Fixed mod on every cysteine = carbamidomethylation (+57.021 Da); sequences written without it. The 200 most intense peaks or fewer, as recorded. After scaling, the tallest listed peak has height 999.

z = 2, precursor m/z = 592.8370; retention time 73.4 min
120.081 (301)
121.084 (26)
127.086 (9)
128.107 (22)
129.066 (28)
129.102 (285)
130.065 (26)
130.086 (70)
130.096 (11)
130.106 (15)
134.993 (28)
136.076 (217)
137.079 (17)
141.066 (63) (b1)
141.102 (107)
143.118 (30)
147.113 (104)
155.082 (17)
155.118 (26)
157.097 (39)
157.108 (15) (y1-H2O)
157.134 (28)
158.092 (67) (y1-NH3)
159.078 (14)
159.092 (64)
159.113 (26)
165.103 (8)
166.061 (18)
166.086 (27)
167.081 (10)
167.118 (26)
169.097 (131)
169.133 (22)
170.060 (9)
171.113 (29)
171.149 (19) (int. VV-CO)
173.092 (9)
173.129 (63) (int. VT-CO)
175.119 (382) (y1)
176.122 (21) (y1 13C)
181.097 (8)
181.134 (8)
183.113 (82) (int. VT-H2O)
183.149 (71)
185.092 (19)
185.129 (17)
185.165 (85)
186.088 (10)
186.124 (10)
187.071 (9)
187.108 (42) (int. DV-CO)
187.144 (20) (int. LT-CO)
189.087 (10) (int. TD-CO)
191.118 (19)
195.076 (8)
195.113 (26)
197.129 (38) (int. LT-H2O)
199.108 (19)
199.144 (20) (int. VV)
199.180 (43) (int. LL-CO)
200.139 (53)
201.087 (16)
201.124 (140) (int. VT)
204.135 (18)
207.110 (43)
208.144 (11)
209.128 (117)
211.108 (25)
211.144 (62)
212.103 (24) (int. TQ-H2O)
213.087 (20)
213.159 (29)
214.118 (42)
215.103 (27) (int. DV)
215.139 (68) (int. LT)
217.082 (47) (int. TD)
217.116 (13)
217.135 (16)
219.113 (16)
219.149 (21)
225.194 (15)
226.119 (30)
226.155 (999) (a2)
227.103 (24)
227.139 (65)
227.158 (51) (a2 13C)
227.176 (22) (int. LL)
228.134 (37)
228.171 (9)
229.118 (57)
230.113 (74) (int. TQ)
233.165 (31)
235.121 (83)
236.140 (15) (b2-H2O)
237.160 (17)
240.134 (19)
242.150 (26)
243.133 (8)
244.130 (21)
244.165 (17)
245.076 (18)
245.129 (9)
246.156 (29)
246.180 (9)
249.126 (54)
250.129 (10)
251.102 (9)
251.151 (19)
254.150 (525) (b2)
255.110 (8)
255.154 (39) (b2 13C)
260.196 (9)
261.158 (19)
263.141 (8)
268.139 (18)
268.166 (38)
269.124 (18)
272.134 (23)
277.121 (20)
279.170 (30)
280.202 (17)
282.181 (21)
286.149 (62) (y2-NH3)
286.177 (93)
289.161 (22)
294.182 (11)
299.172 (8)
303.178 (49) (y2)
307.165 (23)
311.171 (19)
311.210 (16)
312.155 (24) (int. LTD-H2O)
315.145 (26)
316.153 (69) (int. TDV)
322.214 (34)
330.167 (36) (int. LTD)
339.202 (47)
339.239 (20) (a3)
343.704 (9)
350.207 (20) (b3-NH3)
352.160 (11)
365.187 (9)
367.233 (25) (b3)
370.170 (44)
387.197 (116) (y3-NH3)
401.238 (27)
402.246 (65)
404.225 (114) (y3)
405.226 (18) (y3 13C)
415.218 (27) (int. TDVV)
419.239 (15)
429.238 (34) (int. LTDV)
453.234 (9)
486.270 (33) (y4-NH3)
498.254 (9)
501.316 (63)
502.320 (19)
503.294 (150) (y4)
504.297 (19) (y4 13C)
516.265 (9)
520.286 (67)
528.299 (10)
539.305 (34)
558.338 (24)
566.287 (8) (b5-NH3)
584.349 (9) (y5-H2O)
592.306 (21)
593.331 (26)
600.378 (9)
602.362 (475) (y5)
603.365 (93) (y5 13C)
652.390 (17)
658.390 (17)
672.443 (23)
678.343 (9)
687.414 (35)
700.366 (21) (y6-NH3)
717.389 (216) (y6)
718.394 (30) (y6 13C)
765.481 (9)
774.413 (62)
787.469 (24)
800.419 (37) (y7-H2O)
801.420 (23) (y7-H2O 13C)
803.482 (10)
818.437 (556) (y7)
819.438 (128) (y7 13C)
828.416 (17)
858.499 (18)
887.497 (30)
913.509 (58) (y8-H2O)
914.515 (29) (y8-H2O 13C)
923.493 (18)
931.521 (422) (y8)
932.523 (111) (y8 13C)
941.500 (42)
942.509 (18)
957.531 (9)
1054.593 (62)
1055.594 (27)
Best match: (+26)-NLLTDVVTQR
Match confidence: fairly confident
Modifications: an acetaldehyde adduct on the N-terminus | Mass error: +2.8 ppm | Share of listed intensity explained: 56% | Backbone bonds with an ion: 9 of 9 | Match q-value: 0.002

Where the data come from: Digestion: trypsin. The instrument used was Q Exactive.